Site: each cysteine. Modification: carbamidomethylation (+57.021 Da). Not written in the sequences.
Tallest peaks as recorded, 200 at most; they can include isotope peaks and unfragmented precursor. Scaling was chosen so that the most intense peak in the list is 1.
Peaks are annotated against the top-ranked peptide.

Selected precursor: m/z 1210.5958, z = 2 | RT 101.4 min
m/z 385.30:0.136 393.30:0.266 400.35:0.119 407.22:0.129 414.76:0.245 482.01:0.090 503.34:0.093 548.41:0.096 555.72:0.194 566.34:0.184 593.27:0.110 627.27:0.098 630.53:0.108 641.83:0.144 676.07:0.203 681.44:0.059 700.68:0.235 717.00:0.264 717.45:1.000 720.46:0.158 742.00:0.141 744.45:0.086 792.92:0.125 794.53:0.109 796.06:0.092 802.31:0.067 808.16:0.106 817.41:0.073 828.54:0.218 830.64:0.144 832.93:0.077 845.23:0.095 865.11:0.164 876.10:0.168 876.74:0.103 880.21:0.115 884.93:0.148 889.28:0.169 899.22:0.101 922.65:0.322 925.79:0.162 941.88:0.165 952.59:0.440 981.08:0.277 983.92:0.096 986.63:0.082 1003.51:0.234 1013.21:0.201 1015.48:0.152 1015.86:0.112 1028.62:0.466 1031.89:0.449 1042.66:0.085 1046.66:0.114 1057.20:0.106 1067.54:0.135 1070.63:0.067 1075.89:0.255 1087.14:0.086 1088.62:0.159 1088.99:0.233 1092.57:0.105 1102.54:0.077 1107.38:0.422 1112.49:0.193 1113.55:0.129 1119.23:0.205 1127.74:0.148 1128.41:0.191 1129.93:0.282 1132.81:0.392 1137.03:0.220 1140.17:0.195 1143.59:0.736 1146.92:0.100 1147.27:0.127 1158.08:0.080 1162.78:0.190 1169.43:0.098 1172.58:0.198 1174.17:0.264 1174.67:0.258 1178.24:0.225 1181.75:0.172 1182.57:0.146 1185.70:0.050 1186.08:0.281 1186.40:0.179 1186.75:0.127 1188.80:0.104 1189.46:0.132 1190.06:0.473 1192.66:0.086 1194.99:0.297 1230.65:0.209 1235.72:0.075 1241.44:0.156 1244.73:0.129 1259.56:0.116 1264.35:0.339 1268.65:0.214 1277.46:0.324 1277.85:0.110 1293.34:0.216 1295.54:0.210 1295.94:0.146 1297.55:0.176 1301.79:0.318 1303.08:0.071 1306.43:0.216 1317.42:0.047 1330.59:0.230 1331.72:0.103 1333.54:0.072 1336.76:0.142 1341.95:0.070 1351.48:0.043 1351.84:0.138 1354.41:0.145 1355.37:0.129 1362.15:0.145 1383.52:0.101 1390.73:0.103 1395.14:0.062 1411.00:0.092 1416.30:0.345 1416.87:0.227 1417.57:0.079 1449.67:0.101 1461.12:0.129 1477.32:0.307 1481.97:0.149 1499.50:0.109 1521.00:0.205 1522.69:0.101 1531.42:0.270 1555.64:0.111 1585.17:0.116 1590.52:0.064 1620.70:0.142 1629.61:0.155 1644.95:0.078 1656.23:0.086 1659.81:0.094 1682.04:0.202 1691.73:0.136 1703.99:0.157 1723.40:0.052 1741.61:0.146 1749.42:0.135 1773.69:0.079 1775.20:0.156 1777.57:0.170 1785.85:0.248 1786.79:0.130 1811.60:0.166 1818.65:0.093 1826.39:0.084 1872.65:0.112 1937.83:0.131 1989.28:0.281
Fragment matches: y7 = 717.45 | y11 = 1143.59 | y12 +S = 1230.65 | y13 +A = 1301.79 | y14 +D = 1416.30 | y15 +D = 1531.42 | y16 +Q = 1659.81 | y18 +VN = 1872.65 | b8 = 889.28 | b10 +DD = 1119.23 | b11 +A = 1190.06 | b12 +S = 1277.46 | b15 +PSE = 1590.52
Best hit: YLEAAVNQDDASPSEISSLAALR
Confidence: 0.90
Modified residues: none; Monoisotopic mass: 2419.1867 Da; Bonds covered: 9 of 22; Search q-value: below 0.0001; Protein: Uncharacterized protein (AB1Y20_018170, A0AB34JN93); Organism: Prymnesium parvum

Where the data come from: Species sampled: Prymnesium parvum. Sample details: strain: 12B1; material: lyophilized cell pellet; extract: tryptic peptides (urea/SDS lysate). The proteins underwent trypsin digestion. The instrument was Orbitrap Fusion, and the fragmentation method was CID. Fragment masses are of low resolution, good to about 0.5 m/z.